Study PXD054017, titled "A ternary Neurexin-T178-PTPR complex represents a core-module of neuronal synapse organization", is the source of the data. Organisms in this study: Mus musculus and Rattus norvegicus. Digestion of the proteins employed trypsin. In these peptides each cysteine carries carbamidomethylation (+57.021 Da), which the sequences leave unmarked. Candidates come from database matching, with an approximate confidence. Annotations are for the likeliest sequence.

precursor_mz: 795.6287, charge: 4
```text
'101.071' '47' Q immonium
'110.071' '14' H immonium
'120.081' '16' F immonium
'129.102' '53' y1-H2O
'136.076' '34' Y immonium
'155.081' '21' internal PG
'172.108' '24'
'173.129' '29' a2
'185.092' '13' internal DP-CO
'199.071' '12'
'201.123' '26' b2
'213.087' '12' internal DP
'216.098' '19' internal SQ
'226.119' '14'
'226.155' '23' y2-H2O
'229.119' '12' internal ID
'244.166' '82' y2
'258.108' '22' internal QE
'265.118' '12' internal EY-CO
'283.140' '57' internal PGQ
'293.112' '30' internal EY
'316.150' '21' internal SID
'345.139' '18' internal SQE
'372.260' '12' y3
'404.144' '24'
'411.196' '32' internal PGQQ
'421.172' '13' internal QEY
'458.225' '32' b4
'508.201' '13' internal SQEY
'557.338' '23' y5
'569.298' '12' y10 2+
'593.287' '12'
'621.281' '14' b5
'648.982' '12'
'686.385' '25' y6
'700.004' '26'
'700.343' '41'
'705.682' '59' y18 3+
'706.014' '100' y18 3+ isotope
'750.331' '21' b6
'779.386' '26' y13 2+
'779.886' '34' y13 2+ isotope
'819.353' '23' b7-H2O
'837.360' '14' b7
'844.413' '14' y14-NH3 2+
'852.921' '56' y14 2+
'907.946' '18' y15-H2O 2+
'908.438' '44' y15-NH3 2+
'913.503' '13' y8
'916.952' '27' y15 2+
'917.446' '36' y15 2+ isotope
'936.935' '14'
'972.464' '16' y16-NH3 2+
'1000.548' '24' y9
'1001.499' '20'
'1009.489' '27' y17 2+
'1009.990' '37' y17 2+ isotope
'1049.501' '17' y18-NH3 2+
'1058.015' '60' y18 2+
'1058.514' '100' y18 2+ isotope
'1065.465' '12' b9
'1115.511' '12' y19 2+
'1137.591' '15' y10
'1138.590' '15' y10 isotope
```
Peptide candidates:
#1 LSQEYESIDPGQQFTW[Trp->Kynurenin]EHSNLEANKPK | fairly confident
Mods: oxidation to kynurenine on W16 | Formula: C139H207N37O49 | Precursor mass error: +0.4 ppm | Intensity explained: 89% | Neutral mass: 3178.486 Da